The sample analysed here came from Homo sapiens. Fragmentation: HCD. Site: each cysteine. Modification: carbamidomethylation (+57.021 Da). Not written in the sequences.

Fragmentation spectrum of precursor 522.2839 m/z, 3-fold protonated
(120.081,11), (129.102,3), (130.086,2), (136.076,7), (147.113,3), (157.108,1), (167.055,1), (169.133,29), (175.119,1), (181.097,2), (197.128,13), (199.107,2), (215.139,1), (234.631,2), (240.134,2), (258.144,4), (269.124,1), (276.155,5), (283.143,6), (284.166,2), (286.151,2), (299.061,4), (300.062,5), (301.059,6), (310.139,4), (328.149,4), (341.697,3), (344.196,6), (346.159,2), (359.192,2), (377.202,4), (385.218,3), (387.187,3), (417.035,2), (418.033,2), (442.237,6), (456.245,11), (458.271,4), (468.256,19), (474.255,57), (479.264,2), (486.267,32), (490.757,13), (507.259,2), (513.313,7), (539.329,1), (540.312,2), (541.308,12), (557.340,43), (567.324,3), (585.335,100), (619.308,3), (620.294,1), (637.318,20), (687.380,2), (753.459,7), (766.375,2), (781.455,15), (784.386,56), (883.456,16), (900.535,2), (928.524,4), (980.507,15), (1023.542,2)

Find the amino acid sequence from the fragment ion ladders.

Precursor m/z = 522.2839, charge = 3+, neutral mass = 1563.830 Da.

y ladder as read from the C-terminus, with water plus a proton (19.018) as the base:
y1 147.113: +128.095 = K
y2 276.155: +129.042 = E
y3 377.202: +101.047 = T
y4 474.255: +97.053 = P
y5 637.318: +163.063 = Y
y6 784.386: +147.068 = F
y7 883.456: +99.070 = V
y8 980.507: +97.051 = P
Mass difference, last y ion to MH+: 584.33 = a gap of unknown composition

For the b series, read from the N-terminus and start from a proton (1.007):
b2 286.151: +285.144 = tentatively E + R, or V + W, order unknown
b3 385.218: +99.067 = V
b4 486.267: +101.049 = T
b5 585.335: +99.068 = V
b7 781.455: +196.120 = tentatively P + V, order unknown
b8 928.524: +147.069 = F

So far the sequence reads [gap 285.144]VTVPVFYPTEK, with masses in place of the unread parts.

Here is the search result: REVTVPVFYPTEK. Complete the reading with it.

285.144 Da is RE, whose residues add up to 285.144.
Whole peptide: calculated 1563.830 Da, measured 1563.830.

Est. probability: 99%
Ions assigned: 147.113 = y1 +K, 276.155 = y2 +E, 377.202 = y3 +T, 474.255 = y4 +P, 637.318 = y5 +Y, 784.386 = y6 +F, 883.456 = y7 +V, 980.507 = y8 +P, 490.757 = y8++, 286.151 = b2 +RE, 385.218 = b3 +V, 486.267 = b4 +T, 585.335 = b5 +V, 341.697 = b6++ +P, 781.455 = b7 +V, 928.524 = b8 +F, 129.102 = y1-H2O, 130.086 = y1-NH3, 258.144 = y2-H2O, 359.192 = y3-H2O, 456.245 = y4-H2O, 619.308 = y5-H2O, 620.294 = y5-NH3, 766.375 = y6-H2O, 269.124 = b2-NH3, 468.256 = b4-H2O, 234.631 = b4-H2O++, 567.324 = b5-H2O, 284.166 = b5-H2O++, 458.271 = a4, 557.340 = a5, 753.459 = a7, 900.535 = a8, 169.133 = int VP-CO, 181.097 = int PT-H2O, 197.128 = int VP, 199.107 = int PT, 310.139 = int PTE-H2O, 328.149 = int PTE, 344.196 = int PVF, 507.259 = int PVFY, 120.081 = immonium F, 136.076 = immonium Y